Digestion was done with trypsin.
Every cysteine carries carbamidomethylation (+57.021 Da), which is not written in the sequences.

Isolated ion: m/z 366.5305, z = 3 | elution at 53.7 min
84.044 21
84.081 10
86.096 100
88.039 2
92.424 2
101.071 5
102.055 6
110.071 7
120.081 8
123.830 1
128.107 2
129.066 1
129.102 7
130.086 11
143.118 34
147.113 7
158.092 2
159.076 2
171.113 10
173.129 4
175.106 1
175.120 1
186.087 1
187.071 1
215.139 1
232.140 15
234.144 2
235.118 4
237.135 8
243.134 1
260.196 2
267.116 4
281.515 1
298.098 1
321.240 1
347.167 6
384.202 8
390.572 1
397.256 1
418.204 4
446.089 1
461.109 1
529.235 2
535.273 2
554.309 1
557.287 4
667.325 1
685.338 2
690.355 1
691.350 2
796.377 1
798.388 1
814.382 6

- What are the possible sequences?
  LGLEQCHLK - 0.99

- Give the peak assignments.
  84.04 imm E-H2O, 84.08 imm K-NH3, 86.10 imm L/I, 101.07 imm Q, 102.06 imm E, 110.07 imm H, 129.10 y(1)-H2O, 130.09 y(1)-NH3, 143.12 a(2), 147.11 y(1), 171.11 b(2), 215.14 internal LE-CO, 243.13 internal LE, 260.20 y(2), 298.10 internal CH, 397.26 y(3), 557.29 y(4), 685.34 y(5), 796.38 y(6)-H2O, 814.38 y(6)

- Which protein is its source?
  Cytosine-specific methyltransferase (hhaIM, A0AAD1DBG2, Helicobacter pylori), residues 18 to 26 (other genes whose proteins hold it: 8).

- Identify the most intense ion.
  The ion observed at m/z 86.096 is imm L/I. It represents the immonium ion of leucine or isoleucine.